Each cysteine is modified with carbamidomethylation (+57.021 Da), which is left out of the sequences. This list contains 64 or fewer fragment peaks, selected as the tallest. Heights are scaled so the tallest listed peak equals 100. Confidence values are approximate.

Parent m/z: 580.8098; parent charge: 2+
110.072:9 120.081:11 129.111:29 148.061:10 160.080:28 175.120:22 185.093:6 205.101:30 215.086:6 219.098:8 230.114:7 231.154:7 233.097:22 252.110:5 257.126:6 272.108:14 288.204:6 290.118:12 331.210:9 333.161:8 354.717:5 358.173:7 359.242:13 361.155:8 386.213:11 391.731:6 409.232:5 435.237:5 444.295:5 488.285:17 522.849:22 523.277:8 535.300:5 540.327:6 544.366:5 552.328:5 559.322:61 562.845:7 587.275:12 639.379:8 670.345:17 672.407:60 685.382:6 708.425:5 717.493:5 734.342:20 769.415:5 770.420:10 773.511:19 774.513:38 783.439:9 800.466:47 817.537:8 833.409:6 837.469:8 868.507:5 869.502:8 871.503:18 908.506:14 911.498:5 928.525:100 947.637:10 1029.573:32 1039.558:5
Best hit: MTGAQLAEAIR
Est. probability: 0.99
PTMs: none
Precursor mass error: +2.7 ppm
Share of listed intensity explained: 55%
Organism: Rhizobium etli
Peak labels: {"175.120": "y1", "205.101": "a2", "215.086": "b2-H2O", "230.114": "int(TGA)", "233.097": "b2", "257.126": "int(GAQ)", "272.108": "b3-H2O", "288.204": "y2", "290.118": "b3", "333.161": "a4", "358.173": "int(TGAQ)", "359.242": "y3", "361.155": "b4", "391.731": "y7-H2O 2+", "488.285": "y4", "559.322": "y5", "672.407": "y6", "783.439": "y7-NH3", "800.466": "y7", "871.503": "y8", "911.498": "y9-NH3", "928.525": "y9", "1029.573": "y10"}

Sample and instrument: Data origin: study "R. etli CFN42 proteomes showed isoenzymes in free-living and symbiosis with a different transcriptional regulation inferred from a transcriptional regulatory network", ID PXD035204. Taxon: Rhizobium etli CFN 42. Experimental condition: strain: CFN42; material: bacteroids from root nodules; setting: symbiosis with Phaseolus vulgaris; time: 18 days post-inoculation. The proteins had been digested by trypsin. The mass spectrometer used was LTQ, with HCD as the fragmentation method.